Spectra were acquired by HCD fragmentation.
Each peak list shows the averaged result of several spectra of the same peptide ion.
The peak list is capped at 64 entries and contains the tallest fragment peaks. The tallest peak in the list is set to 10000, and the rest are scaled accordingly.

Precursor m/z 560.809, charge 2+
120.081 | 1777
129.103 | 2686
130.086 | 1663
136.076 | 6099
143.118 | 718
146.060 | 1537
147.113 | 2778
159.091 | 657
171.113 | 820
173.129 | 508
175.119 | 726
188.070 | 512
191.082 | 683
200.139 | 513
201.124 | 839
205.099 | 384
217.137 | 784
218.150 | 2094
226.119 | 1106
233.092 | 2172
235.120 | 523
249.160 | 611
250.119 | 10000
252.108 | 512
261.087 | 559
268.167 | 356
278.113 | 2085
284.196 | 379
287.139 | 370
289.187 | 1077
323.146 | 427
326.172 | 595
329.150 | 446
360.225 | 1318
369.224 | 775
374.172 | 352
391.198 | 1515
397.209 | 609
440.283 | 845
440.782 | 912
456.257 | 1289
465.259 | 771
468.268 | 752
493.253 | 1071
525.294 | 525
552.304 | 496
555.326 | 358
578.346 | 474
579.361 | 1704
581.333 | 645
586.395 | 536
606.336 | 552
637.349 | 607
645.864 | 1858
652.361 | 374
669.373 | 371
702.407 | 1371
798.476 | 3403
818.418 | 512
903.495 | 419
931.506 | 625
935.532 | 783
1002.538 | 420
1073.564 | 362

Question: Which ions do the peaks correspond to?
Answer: {"798.476": "y8", "147.113": "y1", "129.103": "y1-18", "218.150": "y2", "130.086": "y1-17", "360.225": "y4", "289.187": "y3", "201.124": "y2-17", "935.532": "y9", "468.268": "y9^2", "581.333": "PDLIAA internal", "326.172": "PDL internal", "586.395": "y6", "525.294": "y10^2", "200.139": "y2-18", "552.304": "precursor-17^2", "323.146": "b3"}

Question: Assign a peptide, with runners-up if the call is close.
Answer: ANHPDLIAAAK
Match probability: 0.99

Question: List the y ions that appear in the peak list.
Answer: y1, y2, y3, y4, y6, y8, y9 and y10.

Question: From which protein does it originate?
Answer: 2-amino-3-ketobutyrate coenzyme A ligase (kbl, P0AB77), residues 56 to 66.

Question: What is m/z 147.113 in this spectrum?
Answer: What appears at m/z 147.113 is y1, namely the last residue (K), charge 1+.

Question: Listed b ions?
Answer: b3.